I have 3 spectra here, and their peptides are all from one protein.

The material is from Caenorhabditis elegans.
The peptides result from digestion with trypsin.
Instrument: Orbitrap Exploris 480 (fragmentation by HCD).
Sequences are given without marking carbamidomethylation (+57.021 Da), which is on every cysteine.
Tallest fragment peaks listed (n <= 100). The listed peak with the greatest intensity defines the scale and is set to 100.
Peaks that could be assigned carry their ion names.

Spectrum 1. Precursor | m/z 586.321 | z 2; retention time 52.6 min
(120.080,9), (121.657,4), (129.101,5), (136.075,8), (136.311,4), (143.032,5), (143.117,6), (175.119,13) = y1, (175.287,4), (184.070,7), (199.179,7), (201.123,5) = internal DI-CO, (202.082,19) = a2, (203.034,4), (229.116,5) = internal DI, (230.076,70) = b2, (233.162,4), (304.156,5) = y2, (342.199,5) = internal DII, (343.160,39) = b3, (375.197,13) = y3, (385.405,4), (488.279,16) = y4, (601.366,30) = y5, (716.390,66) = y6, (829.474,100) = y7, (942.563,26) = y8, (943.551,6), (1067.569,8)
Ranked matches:
  NDIIDLIAER - 0.99

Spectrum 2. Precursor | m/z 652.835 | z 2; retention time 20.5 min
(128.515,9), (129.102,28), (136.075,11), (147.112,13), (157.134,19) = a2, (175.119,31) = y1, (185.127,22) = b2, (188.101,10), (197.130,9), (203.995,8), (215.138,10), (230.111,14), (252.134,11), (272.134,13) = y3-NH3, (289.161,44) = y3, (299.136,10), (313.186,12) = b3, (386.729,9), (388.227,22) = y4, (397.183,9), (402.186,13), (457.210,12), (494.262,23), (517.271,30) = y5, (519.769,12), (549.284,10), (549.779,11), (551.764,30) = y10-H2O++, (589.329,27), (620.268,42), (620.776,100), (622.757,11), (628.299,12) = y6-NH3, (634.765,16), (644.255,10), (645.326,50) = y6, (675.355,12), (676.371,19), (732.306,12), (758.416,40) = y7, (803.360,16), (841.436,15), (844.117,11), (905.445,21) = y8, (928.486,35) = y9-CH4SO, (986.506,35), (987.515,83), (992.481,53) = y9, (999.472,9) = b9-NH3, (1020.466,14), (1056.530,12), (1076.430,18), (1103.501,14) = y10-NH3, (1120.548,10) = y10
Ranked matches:
  LAQSM[Oxidation]IQEVGGR - 0.99

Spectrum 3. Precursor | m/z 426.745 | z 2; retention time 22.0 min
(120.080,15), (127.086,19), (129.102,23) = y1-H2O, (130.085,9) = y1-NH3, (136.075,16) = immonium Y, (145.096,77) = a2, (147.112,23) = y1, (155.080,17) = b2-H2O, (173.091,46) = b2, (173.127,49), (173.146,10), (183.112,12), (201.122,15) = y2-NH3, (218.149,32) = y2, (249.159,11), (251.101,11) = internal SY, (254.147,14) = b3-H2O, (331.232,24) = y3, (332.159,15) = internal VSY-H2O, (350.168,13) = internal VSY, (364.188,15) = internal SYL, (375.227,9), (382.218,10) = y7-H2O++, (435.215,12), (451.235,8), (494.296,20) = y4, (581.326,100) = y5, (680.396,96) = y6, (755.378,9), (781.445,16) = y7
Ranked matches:
  ATVSYLAK - 0.99

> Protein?
Yeast SEC homolog (sec-24.2, Q23368).

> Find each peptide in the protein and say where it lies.
NDIIDLIAER (249-258), LAQSMIQEVGGR (526-537), ATVSYLAK (740-747).

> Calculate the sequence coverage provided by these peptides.
They account for 30 of the protein's 984 residues (3%).